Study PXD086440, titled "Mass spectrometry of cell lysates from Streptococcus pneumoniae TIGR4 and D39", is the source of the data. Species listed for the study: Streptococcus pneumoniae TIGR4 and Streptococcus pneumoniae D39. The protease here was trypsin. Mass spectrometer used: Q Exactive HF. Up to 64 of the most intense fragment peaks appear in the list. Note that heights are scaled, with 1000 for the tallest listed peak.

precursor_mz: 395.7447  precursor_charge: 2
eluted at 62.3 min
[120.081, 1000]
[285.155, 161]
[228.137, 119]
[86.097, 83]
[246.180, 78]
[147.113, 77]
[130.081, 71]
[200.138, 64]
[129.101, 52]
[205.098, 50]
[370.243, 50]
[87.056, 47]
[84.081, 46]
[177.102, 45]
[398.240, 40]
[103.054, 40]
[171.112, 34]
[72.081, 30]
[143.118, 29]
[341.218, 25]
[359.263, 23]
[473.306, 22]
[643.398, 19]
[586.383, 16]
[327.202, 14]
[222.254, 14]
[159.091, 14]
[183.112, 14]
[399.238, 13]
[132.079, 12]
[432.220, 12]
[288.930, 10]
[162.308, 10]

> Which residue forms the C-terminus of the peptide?
K = lysine.

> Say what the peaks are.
{"72.081": "V immonium", "84.081": "K-NH3 immonium", "86.097": "L/I immonium", "87.056": "N immonium", "120.081": "F immonium", "129.101": "y1-H2O", "143.118": "int GL-CO", "147.113": "y1", "171.112": "int GL", "177.102": "a2", "205.098": "b2", "246.180": "y2", "285.155": "int GLN", "327.202": "int NIV", "341.218": "int LNI", "359.263": "y3", "398.240": "int GLNI", "432.220": "b4", "473.306": "y4", "586.383": "y5"}

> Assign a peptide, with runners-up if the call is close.
- FGLNIVK - high, 99%